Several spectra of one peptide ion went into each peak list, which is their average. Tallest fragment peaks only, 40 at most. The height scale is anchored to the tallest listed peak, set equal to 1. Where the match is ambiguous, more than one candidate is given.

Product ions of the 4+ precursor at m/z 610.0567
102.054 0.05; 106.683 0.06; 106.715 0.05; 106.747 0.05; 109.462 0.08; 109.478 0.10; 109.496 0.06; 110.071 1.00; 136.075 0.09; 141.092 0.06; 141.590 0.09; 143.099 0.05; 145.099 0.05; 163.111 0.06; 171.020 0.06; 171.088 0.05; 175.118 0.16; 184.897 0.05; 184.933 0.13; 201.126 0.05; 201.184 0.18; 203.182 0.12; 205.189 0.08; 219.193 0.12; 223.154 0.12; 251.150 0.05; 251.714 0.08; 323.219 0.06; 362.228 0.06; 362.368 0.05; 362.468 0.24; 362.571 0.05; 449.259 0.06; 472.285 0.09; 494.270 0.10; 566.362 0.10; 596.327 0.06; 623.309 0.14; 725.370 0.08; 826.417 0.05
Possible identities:
* (+304.21)-GSFETIHIQDSTGHEFATR - fairly high, 90%
Modifications: an iTRAQ 8-plex tag on the N-terminus; Formula: C99[13C]7H161N30[15N]O35; Calculated mass: 2436.1977 Da; Matched intensity: 46%
Peak identities: {"imm H": 110.071, "y1": 175.118, "y5": 623.309, "int. IH-CO": 223.154, "y4": 494.270, "b4": 725.370, "b2": 449.259, "b1": 362.228, "b3": 596.327, "b5": 826.417, "int. IH": 251.150, "imm E": 102.054}

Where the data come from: Source species: Arabidopsis thaliana. Fragmentation: HCD.